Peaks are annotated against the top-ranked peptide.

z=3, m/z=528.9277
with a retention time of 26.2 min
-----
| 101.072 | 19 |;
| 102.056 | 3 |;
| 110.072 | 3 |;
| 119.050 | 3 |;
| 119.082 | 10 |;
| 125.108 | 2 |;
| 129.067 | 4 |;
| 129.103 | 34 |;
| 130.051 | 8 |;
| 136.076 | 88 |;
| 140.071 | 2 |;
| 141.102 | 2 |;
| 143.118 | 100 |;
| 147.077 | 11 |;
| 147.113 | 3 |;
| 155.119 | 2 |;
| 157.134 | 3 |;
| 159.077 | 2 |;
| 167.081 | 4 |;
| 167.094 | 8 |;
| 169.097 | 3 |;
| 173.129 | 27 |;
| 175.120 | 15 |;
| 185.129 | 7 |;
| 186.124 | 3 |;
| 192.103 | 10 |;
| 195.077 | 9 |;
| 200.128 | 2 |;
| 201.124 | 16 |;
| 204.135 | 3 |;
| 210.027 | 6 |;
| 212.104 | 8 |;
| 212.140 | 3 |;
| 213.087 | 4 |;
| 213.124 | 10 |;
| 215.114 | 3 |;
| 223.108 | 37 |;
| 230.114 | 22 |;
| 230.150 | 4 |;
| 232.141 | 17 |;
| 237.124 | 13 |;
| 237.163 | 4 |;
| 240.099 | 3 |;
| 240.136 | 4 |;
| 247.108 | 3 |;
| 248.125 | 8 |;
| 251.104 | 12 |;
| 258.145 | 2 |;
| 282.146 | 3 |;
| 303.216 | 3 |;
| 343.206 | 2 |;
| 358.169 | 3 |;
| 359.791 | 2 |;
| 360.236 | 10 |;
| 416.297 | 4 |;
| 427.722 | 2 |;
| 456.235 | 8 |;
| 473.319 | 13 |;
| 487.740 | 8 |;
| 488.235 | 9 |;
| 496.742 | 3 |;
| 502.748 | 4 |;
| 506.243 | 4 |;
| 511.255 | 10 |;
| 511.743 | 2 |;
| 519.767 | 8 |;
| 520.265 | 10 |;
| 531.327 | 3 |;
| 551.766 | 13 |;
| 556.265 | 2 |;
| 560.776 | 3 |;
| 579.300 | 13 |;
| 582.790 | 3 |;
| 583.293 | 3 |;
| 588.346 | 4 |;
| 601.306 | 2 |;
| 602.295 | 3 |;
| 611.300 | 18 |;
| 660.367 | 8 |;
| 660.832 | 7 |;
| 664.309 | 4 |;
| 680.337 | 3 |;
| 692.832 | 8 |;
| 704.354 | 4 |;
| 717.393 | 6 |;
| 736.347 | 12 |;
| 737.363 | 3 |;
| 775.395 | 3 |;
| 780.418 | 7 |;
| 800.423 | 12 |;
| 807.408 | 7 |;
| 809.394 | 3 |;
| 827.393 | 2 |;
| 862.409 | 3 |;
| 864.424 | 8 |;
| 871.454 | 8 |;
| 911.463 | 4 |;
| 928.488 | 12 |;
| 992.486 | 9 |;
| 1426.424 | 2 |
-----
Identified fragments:
175.120	y1+ +R
360.236	y2+ +K[Carbamidomethyl]
473.319	y3+ +L
237.163	y3++
588.346	y4+ +D
717.393	y5+ +E
864.424	y6+ +M[Oxidation]
992.486	y7+ +Q
496.742	y7++
560.776	y8++ +Q
611.300	y9++ +T
692.832	y10++ +Y
736.347	y11++ +S
201.124	b2+ +LS
343.206	y2-NH3+
800.423	y6-CH4SO+
928.488	y7-CH4SO+
487.740	y7-H2O++
488.235	y7-NH3++
551.766	y8-H2O++
579.300	y9-CH4SO++
602.295	y9-H2O++
660.832	y10-CH4SO++
173.129	a2+
101.072	imm(Q)
102.056	imm(E)
136.076	imm(Y)
Putative IDs: {"LSYTQQM[Oxidation]EDLK[Carbamidomethyl]R": "toss-up"}
Precursor neutral mass: 1583.761 Da

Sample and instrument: The sample is from Mus musculus. The sample: material: cardiomyocytes; treatment: biotinylated CHAPIR piRNA pull-down; time: 48 h after transfection; extract: streptavidin bead pull-down, whole gel lane. Digestion was done with trypsin. Data were collected on Q Exactive.